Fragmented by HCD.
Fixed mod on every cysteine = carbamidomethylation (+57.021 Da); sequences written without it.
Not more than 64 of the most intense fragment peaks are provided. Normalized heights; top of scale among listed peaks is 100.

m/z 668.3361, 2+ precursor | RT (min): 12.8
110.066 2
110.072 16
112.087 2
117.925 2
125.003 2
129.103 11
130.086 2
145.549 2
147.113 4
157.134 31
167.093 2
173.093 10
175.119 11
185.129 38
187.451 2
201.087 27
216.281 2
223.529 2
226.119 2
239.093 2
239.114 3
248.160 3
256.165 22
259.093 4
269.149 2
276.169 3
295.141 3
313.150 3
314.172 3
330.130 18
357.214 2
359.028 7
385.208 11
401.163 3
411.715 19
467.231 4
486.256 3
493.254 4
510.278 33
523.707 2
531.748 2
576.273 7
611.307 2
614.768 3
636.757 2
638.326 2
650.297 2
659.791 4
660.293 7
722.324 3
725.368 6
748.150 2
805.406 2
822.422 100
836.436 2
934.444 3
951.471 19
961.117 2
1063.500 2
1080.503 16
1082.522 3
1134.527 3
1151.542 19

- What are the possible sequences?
  ALAEEPSQPHTR
Conf.: confident, 99%

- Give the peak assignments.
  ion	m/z
H immonium	110.072
R-17 immonium	112.087
a2	157.134
AE-28 internal	173.093
y1	175.119
b2	185.129
AE internal	201.087
QP internal	226.119
HT internal	239.114
b3	256.165
EE internal	259.093
y2	276.169
PSQ-18 internal	295.141
PSQ internal	313.150
LAE internal	314.172
AEE internal	330.130
a4	357.214
b4	385.208
y7^2+	411.715
y8-18^2+	467.231
y4-17	493.254
y4	510.278
y9-18^2+	531.748
y10^2+	576.273
b6	611.307
y6	725.368
y7	822.422
y8-17	934.444
y8	951.471
y9	1080.503
y10-17	1134.527
y10	1151.542

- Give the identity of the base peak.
  It is y7 at m/z 822.422: the last 7 residues (PSQPHTR), charge 1+.

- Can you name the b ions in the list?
  b2, b3, b4 and b6.

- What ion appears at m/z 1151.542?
  Assignment for m/z 1151.542: y10, i.e. the last 10 residues (AEEPSQPHTR), charge 1+.